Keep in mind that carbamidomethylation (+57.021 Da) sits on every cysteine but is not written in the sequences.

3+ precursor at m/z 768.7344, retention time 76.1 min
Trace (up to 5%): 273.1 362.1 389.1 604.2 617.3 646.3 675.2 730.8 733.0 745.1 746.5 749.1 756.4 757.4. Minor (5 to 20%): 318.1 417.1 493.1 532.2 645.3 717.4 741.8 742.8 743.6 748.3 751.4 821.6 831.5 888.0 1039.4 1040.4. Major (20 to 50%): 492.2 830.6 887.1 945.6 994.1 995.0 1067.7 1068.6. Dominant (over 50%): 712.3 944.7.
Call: AVFVDLEPTVIDEIRN[Deamidated]GPYR 40%
Annotation:
y4 492.2
y12²⁺ 717.4
y14²⁺ 830.6
y15²⁺ 887.1
y16²⁺ 944.7
y17²⁺ 994.1
y18²⁺ 1067.7
y18³⁺ 712.3
b3 318.1
b5 532.2
b6 645.3
b7-H2O 756.4
y4 M+1 493.1
b6 M+1 646.3

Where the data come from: Proteolysis: trypsin. MS2 fragmentation method: CID. Fragment masses are of low resolution, good to about 0.5 m/z.